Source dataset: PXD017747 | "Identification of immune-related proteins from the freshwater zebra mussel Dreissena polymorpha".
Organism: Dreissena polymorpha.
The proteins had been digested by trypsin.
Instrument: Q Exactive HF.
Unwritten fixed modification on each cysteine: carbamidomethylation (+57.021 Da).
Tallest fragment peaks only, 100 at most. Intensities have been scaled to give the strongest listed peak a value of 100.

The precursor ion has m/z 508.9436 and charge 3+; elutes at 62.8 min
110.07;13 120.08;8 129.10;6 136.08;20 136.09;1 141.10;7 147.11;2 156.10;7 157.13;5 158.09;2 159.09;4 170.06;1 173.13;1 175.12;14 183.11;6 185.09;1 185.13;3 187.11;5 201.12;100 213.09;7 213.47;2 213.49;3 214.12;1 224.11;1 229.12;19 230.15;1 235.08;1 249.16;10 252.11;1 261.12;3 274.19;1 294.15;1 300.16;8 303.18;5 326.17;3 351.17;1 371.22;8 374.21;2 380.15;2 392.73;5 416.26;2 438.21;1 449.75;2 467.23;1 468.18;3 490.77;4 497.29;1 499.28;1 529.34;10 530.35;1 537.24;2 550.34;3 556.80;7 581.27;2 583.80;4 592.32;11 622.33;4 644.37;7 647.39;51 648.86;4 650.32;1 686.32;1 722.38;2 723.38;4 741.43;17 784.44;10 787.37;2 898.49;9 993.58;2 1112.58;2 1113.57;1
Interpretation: DILADVNHPYIVR
ID confidence: very high
Mods: none
Monoisotopic mass: 1523.8096 Da
Explained intensity: 66%
Bonds covered: 10 of 12
Protein: Ribosomal protein S6 kinase (DPMN_046043, A0A9D4I1X2)
Identified fragments:
110.07: immonium H
136.08: immonium Y
157.13: int LA-CO
158.09: y1-NH3
175.12: y1
185.13: int LA
201.12: a2
214.12: int VN
224.11: int NH-CO
229.12: b2
252.11: int NH
261.12: int PY
274.19: y2
300.16: int LAD
374.21: int PYI
392.73: y6++
449.75: y7++
490.77: y8-NH3++
499.28: y8++
550.34: y4
556.80: y9++
583.80: y10-NH3++
592.32: y10++
647.39: y5
648.86: y11++
784.44: y6
898.49: y7
1112.58: y9